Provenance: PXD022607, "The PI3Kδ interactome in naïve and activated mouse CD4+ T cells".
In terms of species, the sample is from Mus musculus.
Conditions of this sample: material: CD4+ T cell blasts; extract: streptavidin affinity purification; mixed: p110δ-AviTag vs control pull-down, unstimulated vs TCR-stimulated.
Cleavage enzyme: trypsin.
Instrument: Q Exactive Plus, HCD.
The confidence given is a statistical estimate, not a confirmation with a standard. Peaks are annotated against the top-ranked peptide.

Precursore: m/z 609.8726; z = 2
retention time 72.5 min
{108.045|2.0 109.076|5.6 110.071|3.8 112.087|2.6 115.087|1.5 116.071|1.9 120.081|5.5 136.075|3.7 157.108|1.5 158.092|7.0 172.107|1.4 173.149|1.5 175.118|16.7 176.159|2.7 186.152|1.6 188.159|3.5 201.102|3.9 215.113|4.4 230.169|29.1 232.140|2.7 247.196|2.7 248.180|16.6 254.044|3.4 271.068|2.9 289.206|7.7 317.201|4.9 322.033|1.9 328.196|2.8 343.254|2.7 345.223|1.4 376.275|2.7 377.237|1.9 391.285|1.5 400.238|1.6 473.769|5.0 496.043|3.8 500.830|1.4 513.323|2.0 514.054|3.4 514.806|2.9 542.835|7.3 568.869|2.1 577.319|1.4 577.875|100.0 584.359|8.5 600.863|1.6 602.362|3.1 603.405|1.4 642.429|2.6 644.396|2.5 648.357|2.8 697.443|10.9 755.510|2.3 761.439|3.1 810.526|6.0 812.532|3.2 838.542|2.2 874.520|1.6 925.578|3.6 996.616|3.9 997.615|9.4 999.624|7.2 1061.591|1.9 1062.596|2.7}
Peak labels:
175.118,y1 +R
232.140,y2 +G
345.223,y3 +L
642.429,y6 +ALL
755.510,y7 +L
317.201,b1 +(+229.16)-S
577.319,b3 +M(+15.99)L
648.357,b4 +A
761.439,b5 +L
874.520,b6 +L
157.108,y1-H2O
158.092,y1-NH3
215.113,y2-NH3
328.196,y3-NH3
838.542,y8-CH4SO
400.238,b2-CH4SO
513.323,b3-CH4SO
584.359,b4-CH4SO
697.443,b5-CH4SO
810.526,b6-CH4SO
289.206,a1
577.875,parent-CH4SO^2
600.863,parent-H2O^2
112.087,imm. R-NH3
230.169,tag ion
ID: (+229.16)-SM(+15.99)LALLLGR (very strong, 99%)
Mods: a TMT 6/10/11-plex tag on the N-terminus and oxidation on M2; Elemental formula: C51[13C]4H100N13[15N]O14S; Calculated monoisotopic mass: 1217.7369 Da; Protein: DCN1-like protein 5 (Dcun1d5, Q9CXV9); Protein positions: 164-172; Precursor neutral mass: 1217.731 Da